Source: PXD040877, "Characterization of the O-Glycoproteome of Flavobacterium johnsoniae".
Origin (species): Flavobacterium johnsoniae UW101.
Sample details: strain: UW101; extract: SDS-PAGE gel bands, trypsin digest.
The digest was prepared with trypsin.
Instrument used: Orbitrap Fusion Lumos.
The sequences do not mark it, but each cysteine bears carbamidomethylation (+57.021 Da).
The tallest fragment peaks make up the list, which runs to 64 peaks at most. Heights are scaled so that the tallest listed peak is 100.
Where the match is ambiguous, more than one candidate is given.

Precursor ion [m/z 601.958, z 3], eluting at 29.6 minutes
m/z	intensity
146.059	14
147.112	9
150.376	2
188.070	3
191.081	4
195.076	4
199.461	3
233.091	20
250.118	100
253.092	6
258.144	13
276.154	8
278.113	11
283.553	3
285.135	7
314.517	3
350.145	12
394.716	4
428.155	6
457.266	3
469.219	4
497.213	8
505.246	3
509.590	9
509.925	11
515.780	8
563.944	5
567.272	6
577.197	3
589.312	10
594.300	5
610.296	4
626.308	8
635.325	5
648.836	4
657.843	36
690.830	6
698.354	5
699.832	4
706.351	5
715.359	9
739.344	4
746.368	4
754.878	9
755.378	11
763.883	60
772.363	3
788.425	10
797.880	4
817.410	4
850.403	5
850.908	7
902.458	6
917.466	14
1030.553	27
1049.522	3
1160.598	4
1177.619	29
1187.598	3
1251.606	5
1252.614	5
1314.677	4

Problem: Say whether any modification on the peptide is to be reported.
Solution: No modification to report.

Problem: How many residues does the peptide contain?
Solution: Peptide length = 14 residues.

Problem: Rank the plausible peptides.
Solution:
  NYPDHFIENRLEEK	confident, 99%

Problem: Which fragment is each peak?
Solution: y1 at 147.11, y2 at 276.15, y6 at 788.43, y6²⁺ at 394.72, y7 at 917.47, y8 at 1030.55, y8²⁺ at 515.78, y9 at 1177.62, y9²⁺ at 589.31, y10 at 1314.68, y10²⁺ at 657.84, y11²⁺ at 715.36, y12²⁺ at 763.88, y12³⁺ at 509.59, y13³⁺ at 563.94, b2 at 278.11, y2-H2O at 258.14, y9-NH3 at 1160.60, y10-H2O²⁺ at 648.84, y11-H2O²⁺ at 706.35, y12-H2O²⁺ at 754.88, a2 at 250.12, int DH at 253.09, int HF at 285.14, int PDH at 350.15, int PDHF at 497.21, int PDHFI at 610.30, int PDHFIE at 739.34, y12³⁺ isotope at 509.93, y12-H2O²⁺ isotope at 755.38